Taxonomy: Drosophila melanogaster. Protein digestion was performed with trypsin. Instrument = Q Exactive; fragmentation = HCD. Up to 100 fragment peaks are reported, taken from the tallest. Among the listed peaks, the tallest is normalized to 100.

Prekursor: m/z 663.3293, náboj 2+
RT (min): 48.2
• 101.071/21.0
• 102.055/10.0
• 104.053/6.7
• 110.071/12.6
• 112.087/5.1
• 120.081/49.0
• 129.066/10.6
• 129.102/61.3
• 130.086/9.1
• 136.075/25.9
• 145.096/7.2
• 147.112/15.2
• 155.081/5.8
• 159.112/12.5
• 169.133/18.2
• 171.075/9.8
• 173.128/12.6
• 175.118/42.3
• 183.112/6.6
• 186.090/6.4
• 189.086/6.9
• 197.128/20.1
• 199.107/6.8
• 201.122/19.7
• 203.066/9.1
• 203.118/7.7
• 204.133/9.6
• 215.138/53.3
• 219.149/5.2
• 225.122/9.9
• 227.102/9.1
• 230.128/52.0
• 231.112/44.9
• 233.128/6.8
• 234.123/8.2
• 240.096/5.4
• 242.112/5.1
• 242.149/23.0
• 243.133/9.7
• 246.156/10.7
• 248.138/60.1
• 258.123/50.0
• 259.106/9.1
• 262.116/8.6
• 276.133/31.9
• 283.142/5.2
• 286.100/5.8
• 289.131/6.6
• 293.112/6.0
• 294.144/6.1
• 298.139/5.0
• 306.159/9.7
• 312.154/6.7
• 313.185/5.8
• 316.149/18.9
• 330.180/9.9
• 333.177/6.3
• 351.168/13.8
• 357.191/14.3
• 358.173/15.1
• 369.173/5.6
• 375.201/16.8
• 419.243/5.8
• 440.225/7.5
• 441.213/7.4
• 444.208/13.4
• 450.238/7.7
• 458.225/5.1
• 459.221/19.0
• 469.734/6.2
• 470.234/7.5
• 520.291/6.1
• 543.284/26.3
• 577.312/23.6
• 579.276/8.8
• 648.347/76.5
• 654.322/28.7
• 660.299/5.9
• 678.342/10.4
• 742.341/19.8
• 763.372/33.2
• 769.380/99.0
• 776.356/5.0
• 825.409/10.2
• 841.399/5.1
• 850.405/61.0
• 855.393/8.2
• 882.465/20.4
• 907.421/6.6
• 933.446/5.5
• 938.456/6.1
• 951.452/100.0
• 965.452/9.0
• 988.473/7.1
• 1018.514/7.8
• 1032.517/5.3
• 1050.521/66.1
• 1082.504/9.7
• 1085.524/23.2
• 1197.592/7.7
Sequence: QFVTSDAGTIMR
Confidence in the match: confident, 99%
Could also be: nothing close
PTMs: none | Mass error: -0.4 ppm | Matched intensity: 53% | Bonds covered: 11 of 11 | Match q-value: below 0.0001 | Protein match: T-complex protein 1 subunit theta (CCT8, Q7K3J0) | Precursor neutral mass: 1324.644 Da
Fragment assignments: 101.07 a1+; 104.05 imm M; 112.09 imm R-NH3; 120.08 imm F; 129.07 int(AG); 171.08 int(TS-H2O); 173.13 int(VT-CO); 175.12 y1+; 183.11 int(VT-H2O); 189.09 int(TS); 197.13 int(TI-H2O); 201.12 int(VT); 203.07 int(SD); 215.14 int(TI); 248.14 a2+; 258.12 b2-H2O+; 259.11 b2-NH3+; 276.13 b2+; 289.13 y2-NH3+; 306.16 y2+; 357.19 b3-H2O+; 358.17 b3-NH3+; 375.20 b3+; 419.24 y3+; 459.22 b4-NH3+; 520.29 y4+; 577.31 y5+; 648.35 y6+; 654.32 p-H2O++; 660.30 b6-H2O+; 763.37 y7+; 850.41 y8+; 907.42 b9+; 933.45 y9-H2O+; 951.45 y9+; 1032.52 y10-H2O+; 1050.52 y10+; 1197.59 y11+